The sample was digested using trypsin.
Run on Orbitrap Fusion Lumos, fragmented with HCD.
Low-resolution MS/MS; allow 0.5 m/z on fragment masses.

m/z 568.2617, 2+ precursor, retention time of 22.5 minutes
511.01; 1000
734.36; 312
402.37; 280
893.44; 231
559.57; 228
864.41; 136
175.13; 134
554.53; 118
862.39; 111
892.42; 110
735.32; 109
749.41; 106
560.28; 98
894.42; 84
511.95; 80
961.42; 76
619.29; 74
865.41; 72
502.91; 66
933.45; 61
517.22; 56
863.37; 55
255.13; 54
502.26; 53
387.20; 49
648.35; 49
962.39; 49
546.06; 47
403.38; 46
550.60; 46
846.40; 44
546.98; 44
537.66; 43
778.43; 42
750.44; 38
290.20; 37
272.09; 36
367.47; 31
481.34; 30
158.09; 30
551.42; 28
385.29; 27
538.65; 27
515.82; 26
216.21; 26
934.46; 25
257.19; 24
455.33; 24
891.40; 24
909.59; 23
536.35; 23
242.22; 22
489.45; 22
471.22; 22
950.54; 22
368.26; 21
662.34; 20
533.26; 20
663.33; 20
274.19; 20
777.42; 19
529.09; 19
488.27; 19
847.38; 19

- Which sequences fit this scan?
  DRDTMDQVR
Conf.: very strong, 99%

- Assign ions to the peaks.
  158.09 is y1-NH3+, 175.13 is y1+, 255.13 is b2-NH3+, 257.19 is y2-NH3+, 272.09 is b2+, 274.19 is y2+, 385.29 is y3-NH3+, 387.20 is b3+, 402.37 is y3+, 403.38 is y3+ isotope, 471.22 is b4-NH3+, 488.27 is b4+, 511.01 is y8++, 517.22 is y4+, 559.57 is p-H2O++, 619.29 is b5+, 648.35 is y5+, 734.36 is b6+, 735.32 is b6+ isotope, 749.41 is y6+, 750.44 is y6+ isotope, 846.40 is y7-H2O+, 862.39 is b7+, 863.37 is b7+ isotope, 864.41 is y7+, 865.41 is y7+ isotope, 933.45 is a8+, 961.42 is b8+, 962.39 is b8+ isotope

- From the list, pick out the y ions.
  y1, y2, y3, y4, y5, y6, y7 and y8.

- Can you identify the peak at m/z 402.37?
  For m/z 402.37, the assignment is y3+: the last 3 residues (QVR), charge 1+.

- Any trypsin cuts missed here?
  It contains 1, located after R2.

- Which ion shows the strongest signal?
  m/z 511.01 is due to y8++, that is, the last 8 residues (RDTMDQVR), charge 2+.